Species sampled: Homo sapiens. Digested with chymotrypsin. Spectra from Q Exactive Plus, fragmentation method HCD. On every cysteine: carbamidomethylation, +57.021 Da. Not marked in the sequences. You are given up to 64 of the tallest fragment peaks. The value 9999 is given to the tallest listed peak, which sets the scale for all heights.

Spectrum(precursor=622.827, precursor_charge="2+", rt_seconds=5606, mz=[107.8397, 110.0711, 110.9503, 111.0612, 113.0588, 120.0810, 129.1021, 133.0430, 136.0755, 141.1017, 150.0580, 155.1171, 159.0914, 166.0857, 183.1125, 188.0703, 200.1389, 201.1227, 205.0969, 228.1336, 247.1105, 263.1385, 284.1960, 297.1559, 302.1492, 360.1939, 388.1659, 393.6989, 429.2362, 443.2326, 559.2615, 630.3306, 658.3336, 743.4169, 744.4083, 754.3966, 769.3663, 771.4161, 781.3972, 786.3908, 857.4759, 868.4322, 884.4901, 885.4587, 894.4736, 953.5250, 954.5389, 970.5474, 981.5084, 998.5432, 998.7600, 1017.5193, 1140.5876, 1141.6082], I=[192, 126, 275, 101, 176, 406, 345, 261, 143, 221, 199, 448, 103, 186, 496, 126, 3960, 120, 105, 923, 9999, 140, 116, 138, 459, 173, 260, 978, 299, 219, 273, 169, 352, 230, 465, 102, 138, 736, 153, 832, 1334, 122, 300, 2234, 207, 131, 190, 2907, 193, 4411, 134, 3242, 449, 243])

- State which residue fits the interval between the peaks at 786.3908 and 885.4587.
  Delta = 99.0679; match: valine (V) (residue mass 99.0684).

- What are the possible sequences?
  NICLERVIPM (prob. 99%)

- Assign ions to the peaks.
  133.0430 → immonium C(cam)
150.0580 → y1+
200.1389 → a2+
228.1336 → b2+
247.1105 → y2+
360.1939 → y3+
388.1659 → b3+
393.6989 → b6++
443.2326 → b7++
559.2615 → int CLER
744.4083 → y6+
769.3663 → b6-NH3+
786.3908 → b6+
868.4322 → b7-NH3+
885.4587 → b7+
970.5474 → a8+
981.5084 → b8-NH3+
998.5432 → b8+
1017.5193 → y8+

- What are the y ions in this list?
  y1, y2, y3, y6 and y8.

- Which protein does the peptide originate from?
  Rabphilin-3A (RPH3A, Q9Y2J0), residues 513 to 522.